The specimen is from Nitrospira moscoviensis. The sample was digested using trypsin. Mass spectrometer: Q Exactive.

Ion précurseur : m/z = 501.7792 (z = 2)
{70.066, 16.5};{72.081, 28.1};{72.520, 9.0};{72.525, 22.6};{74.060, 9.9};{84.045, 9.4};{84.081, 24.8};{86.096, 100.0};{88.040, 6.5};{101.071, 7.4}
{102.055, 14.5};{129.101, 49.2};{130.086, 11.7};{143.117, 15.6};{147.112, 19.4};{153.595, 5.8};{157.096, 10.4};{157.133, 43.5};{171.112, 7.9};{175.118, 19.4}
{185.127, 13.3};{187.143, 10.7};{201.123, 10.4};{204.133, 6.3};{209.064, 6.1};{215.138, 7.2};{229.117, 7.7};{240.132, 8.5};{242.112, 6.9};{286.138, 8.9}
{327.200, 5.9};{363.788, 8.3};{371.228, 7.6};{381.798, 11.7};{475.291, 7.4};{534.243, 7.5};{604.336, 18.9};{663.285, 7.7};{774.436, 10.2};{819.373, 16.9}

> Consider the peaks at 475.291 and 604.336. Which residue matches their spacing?
Between the peaks lies a gap of 129.045, matching glutamate (E), for which the residue mass is 129.043.

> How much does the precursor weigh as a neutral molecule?
Neutral mass = 2 × (m/z − 1.00728) = 1001.544 Da.

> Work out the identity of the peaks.
175.118,y1 +R
475.291,y4 +ATK
604.336,y5 +E
774.436,y7 +GI
229.117,b2 +LD
286.138,b3 +G
201.123,a2
74.060,Imm-T
84.045,Imm-E-H2O
84.081,Imm-K-NH3
86.096,Imm-L/I
88.040,Imm-D
102.055,Imm-E

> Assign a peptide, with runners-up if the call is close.
LDGIEATKR
Match confidence: very high, 98%

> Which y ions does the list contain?
y1, y4, y5 and y7.